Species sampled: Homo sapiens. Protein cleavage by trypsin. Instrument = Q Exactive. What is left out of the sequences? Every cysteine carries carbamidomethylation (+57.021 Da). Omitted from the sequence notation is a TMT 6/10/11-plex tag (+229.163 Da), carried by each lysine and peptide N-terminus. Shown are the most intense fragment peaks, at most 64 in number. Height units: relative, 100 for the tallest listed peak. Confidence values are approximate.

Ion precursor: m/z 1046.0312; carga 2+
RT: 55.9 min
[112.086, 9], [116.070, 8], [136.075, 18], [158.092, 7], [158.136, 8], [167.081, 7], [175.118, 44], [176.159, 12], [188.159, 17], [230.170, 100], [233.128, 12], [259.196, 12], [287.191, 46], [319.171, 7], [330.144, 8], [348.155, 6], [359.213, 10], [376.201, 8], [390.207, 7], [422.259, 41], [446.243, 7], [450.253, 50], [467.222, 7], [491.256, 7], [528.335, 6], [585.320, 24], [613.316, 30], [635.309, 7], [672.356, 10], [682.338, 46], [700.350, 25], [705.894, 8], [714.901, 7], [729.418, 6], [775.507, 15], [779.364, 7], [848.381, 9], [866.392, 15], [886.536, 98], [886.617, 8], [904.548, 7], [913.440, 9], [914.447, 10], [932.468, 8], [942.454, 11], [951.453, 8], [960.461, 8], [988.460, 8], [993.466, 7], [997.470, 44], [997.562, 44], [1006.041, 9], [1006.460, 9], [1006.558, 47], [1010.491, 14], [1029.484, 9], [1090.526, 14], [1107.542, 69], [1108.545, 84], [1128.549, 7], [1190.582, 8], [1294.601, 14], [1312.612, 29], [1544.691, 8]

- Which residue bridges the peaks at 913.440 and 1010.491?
  Peak-to-peak difference 97.051; matches proline (P), residue mass 97.053.

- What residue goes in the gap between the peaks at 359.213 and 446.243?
  The gap comes to 87.030. The residue that fits is serine (S), residue mass 87.032.

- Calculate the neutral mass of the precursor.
  (m/z − 1.00728) × 2 = 2090.048 Da.

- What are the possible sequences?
  1. ESKT[Phospho]PPPYSVYER	0.99

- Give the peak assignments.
  R-NH3 immonium (112.086) | Y immonium (136.075) | y1-NH3 (158.092) | y1 (175.118) | tag ion (230.170) | int(PYS-H2O) (330.144) | int(PYS) (348.155) | b1 (359.213) | b2 (446.243) | y3 (467.222) | y5-H2O (635.309) | a3 (775.507) | b4-H3PO4 (886.536) | y7 (913.440) | y7 iso1 (914.447) | y8-NH3 (993.466) | y8 (1010.491) | y9-NH3 (1090.526) | y9 (1107.542) | y9 iso1 (1108.545) | y10-H3PO4 (1190.582)